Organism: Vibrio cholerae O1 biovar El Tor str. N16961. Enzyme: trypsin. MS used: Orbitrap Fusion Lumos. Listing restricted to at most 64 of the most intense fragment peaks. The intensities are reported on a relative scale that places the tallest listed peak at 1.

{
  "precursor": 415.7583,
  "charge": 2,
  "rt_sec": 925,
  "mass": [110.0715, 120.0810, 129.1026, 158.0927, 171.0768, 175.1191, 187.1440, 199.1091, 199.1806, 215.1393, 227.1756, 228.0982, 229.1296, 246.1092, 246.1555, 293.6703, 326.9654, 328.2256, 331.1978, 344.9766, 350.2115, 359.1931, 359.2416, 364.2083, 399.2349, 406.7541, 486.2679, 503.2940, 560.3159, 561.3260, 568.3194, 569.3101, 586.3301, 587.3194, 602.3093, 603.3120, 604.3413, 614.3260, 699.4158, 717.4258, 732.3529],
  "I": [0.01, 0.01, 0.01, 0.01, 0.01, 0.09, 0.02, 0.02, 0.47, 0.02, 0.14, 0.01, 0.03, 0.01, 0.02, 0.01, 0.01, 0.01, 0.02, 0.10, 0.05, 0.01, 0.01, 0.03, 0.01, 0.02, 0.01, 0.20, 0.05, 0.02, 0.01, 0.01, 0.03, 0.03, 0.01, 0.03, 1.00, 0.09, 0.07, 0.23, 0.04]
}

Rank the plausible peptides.
LITSGIAR
Estimated confidence: 90%
Not ruled out: ILTSGLAR (5%)
The I/L forms fit the peaks equally well.

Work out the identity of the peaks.
175.1191 is y1 | 246.1555 is y2 | 359.2416 is y3 | 503.2940 is y5 | 604.3413 is y6 | 717.4258 is y7 | 227.1756 is b2 | 328.2256 is b3 | 158.0927 is y1-NH3 | 229.1296 is y2-NH3 | 399.2349 is y4-NH3 | 486.2679 is y5-NH3 | 586.3301 is y6-H2O | 587.3194 is y6-NH3 | 293.6703 is y6-H2O²⁺ | 699.4158 is y7-H2O | 350.2115 is y7-H2O²⁺ | 199.1806 is a2 | 406.7541 is precursor-H2O²⁺ | 187.1440 is internal-IT-CO | 215.1393 is internal-IT | 228.0982 is internal-TSG-H2O | 246.1092 is internal-TSG | 359.1931 is internal-ITSG